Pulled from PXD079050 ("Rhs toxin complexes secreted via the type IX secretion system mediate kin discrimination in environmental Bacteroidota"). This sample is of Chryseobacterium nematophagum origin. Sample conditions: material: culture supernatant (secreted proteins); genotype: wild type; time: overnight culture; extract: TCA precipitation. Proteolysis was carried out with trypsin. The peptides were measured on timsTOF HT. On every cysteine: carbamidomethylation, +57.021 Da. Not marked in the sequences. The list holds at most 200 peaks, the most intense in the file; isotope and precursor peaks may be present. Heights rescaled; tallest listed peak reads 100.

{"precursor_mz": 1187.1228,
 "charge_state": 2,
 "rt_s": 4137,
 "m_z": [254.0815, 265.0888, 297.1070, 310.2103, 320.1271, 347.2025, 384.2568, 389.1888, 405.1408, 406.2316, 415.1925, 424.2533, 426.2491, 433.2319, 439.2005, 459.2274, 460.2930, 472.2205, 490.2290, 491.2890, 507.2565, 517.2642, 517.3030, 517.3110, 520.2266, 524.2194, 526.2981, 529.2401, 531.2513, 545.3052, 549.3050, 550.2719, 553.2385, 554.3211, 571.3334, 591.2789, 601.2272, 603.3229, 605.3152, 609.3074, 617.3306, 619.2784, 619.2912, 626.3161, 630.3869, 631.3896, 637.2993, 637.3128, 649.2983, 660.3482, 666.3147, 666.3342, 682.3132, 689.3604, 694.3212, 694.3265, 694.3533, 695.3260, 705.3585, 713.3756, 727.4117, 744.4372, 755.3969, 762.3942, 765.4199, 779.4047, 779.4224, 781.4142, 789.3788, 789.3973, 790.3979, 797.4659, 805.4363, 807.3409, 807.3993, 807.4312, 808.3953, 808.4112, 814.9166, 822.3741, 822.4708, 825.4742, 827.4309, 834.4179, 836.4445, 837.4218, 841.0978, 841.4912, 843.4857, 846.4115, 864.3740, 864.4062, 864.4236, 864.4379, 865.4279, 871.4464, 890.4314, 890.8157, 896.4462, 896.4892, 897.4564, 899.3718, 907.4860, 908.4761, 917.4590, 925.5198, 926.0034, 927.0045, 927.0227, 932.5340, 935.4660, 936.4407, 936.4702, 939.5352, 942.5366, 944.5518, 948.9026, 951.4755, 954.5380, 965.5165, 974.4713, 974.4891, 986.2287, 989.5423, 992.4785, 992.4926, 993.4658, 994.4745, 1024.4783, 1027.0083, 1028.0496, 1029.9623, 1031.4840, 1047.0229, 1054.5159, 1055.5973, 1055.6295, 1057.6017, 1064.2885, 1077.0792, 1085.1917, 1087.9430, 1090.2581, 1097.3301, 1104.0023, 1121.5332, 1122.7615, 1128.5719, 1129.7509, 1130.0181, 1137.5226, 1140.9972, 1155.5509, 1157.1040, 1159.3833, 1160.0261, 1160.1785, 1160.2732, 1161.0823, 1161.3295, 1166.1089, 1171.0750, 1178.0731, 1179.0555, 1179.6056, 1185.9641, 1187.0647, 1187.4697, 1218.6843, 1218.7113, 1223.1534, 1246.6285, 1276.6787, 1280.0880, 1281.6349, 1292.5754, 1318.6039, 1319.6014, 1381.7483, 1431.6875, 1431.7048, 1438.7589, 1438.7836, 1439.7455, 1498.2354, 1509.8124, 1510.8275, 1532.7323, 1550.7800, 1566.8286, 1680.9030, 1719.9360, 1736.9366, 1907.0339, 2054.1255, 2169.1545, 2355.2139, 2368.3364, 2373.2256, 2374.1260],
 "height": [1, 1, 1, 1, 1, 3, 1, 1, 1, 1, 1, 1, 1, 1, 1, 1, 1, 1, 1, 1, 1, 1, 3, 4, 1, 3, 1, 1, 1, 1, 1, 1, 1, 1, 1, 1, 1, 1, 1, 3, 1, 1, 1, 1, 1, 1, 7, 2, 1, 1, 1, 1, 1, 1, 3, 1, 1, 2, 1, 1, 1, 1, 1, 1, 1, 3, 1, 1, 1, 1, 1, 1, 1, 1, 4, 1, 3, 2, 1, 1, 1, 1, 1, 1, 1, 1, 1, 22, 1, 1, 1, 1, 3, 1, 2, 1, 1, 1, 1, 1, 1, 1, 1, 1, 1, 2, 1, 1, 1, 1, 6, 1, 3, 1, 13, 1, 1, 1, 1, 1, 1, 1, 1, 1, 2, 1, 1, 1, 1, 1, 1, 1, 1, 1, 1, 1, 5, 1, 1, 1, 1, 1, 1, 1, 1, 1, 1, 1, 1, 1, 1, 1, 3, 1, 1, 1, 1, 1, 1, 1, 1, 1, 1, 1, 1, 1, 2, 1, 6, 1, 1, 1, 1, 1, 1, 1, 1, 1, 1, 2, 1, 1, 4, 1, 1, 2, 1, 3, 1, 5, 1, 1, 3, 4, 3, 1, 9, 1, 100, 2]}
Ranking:
  GFDFGIGLGAGYYITPNIGLTAR, probability 99%
Modifications: none | Calculated mass: 2372.2165 Da | Share of listed intensity explained: 68% | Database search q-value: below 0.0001 | Observed mass: 2372.231 Da
Ions assigned:
- b3, 320.1271
- y3, 347.2025
- y4, 460.2930
- y5, 517.3110
- b5, 524.2194
- a6, 609.3074
- b6-H2O, 619.2912
- y6, 630.3869
- b6, 637.2993
- b7, 694.3212
- b7 M+1, 695.3260
- y7-NH3, 727.4117
- y7, 744.4372
- y14^2+, 755.3969
- a8, 779.4047
- b8-H2O, 789.3788
- b8, 807.3993
- b8 M+1, 808.3953
- y8, 841.4912
- b9-H2O, 846.4115
- b9, 864.4236
- b9 M+1, 865.4279
- b10-H2O, 917.4590
- y18^2+, 925.5198
- b10, 935.4660
- b10 M+1, 936.4702
- y9, 942.5366
- b11-H2O, 974.4713
- b11, 992.4785
- y10, 1055.6295
- b12-H2O, 1137.5226
- b12, 1155.5509
- y11, 1218.6843
- b13, 1318.6039
- b13 M+1, 1319.6014
- y12, 1381.7483
- b14, 1431.6875
- y13, 1438.7589
- y14, 1509.8124
- y14 M+1, 1510.8275
- b15, 1532.7323
- y15, 1566.8286
- y17-NH3, 1719.9360
- y17, 1736.9366
- y19, 1907.0339
- y20, 2054.1255
- y21, 2169.1545
- parent, 2373.2256